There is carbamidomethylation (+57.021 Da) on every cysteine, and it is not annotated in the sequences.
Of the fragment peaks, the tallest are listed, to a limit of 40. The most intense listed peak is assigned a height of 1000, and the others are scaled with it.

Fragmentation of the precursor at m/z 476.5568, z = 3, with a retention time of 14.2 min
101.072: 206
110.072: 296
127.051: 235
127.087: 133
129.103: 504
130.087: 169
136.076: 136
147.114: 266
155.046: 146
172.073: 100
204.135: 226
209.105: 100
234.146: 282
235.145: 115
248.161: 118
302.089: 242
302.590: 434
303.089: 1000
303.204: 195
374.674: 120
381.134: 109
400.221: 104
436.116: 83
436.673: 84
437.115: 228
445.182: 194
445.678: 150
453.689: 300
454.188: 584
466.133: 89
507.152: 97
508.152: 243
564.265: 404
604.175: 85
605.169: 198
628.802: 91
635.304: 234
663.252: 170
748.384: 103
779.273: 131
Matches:
#1 GNGDAHQIASGGESK	0.90
PTMs: none; Share of listed intensity explained: 35%; Backbone bonds with an ion: 6 of 14; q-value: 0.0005; Measured neutral mass: 1426.649 Da; Residues whose order the peaks leave open: G1-N2, G3-Q7, S10-E13
Explained peaks:
m/z 101.072: immonium Q
m/z 110.072: immonium H
m/z 129.103: y1-H2O
m/z 130.087: y1-NH3
m/z 147.114: y1
m/z 155.046: b2-NH3
m/z 172.073: b2
m/z 234.146: y2
m/z 400.221: int QIAS
m/z 564.265: y6
m/z 628.802: y13++
m/z 635.304: y7
m/z 663.252: b7-NH3
m/z 748.384: y8

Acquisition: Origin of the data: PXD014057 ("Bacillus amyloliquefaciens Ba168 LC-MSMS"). Sample species: Bacillus amyloliquefaciens. Shotgun proteomic profiling of the secreted proteins of the biocontrol strain Bacillus amyloliquefaciens Ba168 to identify antimicrobial proteins active against apple blue mold (Penicillium expansum). A single culture supernatant protein sample was analysed; no comparative groups. The sample: strain: Ba168 (CGMCC 6462); material: culture supernatant proteins; medium: inorganic nitrogen medium (glucose, ammonium sulfate); time: 72 h; extract: ammonium sulfate precipitate, tryptic digest. The digestion used trypsin. Data acquired on Q Exactive.